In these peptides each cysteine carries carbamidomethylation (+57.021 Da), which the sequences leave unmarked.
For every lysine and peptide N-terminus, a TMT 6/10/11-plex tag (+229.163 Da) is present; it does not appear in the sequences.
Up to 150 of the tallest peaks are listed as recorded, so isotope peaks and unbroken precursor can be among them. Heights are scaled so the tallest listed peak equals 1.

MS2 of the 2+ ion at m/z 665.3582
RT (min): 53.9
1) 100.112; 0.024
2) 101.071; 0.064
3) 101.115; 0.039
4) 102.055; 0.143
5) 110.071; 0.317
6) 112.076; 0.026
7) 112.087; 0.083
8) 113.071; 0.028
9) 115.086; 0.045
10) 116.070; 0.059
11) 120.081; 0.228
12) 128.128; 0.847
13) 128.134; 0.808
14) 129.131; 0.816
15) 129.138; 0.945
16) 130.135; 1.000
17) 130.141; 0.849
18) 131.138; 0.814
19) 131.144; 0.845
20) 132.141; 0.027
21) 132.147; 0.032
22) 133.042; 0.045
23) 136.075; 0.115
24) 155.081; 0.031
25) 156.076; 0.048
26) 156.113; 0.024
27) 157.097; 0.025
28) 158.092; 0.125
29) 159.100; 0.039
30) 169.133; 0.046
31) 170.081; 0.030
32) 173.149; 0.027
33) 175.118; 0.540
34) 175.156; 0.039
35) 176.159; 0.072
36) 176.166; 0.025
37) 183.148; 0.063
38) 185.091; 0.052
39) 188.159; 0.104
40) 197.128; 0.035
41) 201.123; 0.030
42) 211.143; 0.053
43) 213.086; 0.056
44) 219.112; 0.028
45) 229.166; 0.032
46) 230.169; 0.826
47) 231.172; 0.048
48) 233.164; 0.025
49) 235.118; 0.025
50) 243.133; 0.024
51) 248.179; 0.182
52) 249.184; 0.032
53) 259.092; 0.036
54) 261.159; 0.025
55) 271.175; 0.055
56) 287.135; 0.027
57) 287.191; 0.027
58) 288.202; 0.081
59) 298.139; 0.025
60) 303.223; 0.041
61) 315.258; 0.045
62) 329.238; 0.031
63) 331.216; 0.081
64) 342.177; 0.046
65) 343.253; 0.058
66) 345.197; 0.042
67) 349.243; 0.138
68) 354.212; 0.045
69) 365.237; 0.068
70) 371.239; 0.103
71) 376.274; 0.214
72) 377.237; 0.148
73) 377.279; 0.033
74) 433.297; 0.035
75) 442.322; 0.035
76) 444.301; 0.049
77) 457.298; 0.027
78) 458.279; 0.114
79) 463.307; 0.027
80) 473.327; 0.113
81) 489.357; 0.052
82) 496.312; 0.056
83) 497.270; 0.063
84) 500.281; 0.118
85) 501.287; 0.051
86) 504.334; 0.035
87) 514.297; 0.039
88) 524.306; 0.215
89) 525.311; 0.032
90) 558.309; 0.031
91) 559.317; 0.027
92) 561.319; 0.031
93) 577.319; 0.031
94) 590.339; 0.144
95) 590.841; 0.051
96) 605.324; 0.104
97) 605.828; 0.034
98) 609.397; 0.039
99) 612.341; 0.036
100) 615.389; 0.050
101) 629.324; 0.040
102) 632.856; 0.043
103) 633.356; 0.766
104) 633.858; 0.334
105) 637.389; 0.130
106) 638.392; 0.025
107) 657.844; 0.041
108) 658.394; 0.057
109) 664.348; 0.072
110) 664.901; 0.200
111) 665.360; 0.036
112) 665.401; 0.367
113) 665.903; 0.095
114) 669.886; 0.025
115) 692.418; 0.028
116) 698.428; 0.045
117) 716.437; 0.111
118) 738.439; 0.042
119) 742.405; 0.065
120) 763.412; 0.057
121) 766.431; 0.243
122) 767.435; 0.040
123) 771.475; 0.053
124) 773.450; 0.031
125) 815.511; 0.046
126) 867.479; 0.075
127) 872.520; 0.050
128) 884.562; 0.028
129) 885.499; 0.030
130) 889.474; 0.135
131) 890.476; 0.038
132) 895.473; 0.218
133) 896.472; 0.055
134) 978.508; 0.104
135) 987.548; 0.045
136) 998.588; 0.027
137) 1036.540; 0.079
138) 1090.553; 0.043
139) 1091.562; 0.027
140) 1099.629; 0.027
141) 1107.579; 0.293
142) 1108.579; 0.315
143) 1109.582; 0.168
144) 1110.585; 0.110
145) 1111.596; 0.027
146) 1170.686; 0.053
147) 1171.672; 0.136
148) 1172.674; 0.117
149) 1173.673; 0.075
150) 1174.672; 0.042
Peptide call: FFIEEM[Oxidation]IR
Certainty: 99%
Mods: oxidation on M6
Calculated mass: 1328.7001 Da
Mass error: +1.3 ppm
Intensity explained: 64%
Taxon: Homo sapiens
Measured neutral mass: 1328.702 Da
Order not shown by the fragments: none
Matched peaks:
y1 +R 175.118
y2 +I 288.202
b1 +F 377.237
b2 +F 524.306
b3 +I 637.389
b4 +E 766.431
b5 +E 895.473
y1-NH3 158.092
y2-NH3 271.175
y3-CH4SO 371.239
y4-CH4SO 500.281
y5-CH4SO 629.324
y6-CH4SO 742.405
y7-CH4SO 889.474
b6-CH4SO 978.508
a1 349.243
a2 496.312
a3 609.397
a4 738.439
a5 867.479
precursor-CH4SO++ 633.356
precursor++ 665.360
Imm-E 102.055
Imm-R-NH3 112.087
Imm-F 120.081
cleaved tag 230.169
reporter ion 128.128
reporter ion 128.134
reporter ion 129.131
reporter ion 129.138
reporter ion 130.135
reporter ion 130.141
reporter ion 131.138
reporter ion 131.144
reporter ion isotope 132.141
reporter ion isotope 132.147
cleaved tag isotope 231.172
y4-CH4SO isotope 501.287
b2 isotope 525.311
precursor-CH4SO++ isotope 633.858
b3 isotope 638.392
b4 isotope 767.435
y7-CH4SO isotope 890.476
b5 isotope 896.472
Probably co-isolated: LDVTILSPSR/2 at m/z 665.40, with b2 458.279, y5 559.317, b4 658.394, b5 771.475, y7 773.450, y8 872.520, b6 884.562, y9 987.548

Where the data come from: Sampled organism(s): Homo sapiens. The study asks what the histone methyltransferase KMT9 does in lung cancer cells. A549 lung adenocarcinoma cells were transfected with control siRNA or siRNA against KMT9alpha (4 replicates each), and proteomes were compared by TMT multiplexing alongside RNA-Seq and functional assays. Sample details: strain: A549; material: cells; time: 3 days after transfection; medium: DMEM with 10% fetal calf serum; mixed conditions: siControl and siKMT9alpha knock-down, 4 replicates each. Protein cleavage by trypsin. Mass spectrometer Q Exactive, fragmentation HCD.